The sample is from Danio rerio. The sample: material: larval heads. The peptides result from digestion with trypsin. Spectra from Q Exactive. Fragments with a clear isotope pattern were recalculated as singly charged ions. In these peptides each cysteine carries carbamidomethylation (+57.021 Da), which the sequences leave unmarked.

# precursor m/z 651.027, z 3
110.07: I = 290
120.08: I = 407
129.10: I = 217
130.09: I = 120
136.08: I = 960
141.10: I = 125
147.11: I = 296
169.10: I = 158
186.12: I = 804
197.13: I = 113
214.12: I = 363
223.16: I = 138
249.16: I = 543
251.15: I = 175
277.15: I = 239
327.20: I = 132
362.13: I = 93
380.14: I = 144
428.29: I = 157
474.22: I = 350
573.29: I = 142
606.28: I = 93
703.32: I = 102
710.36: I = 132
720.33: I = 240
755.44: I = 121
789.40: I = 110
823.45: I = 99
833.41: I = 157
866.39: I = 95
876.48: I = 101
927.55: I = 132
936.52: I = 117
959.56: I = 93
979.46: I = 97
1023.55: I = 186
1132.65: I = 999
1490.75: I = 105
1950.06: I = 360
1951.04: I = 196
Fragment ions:
y1 +K	147.11
y6	573.29
y7 +H	710.36
y8 +I	823.45
y9 +I	936.52
y11 +PV	1132.65
b2 +NV	214.12
b3 +L	327.20
y1-H2O	129.10
y1-NH3	130.09
a2	186.12
internal PV	197.13
internal IH-CO	223.16
internal LY-CO	249.16
internal IH	251.15
internal LY	277.15
internal YDT-H2O	362.13
internal YDT	380.14
immonium H	110.07
immonium Y	136.08
Assignment: NVLYDTLPVIIHGNGPTK
Estimated confidence: probable, 90%
PTMs: none; Chemical formula: C89H143N23O26; Cleavages seen: 8 of 17; Protein: Procollagen-lysine,2-oxoglutarate 5-dioxygenase 1 (plod1a, A8WIN7); Species: Danio rerio; Precursor neutral mass: 1950.059 Da; Residues the ladder does not order: N1-V2, Y4-L7, P8-V9, G13-T17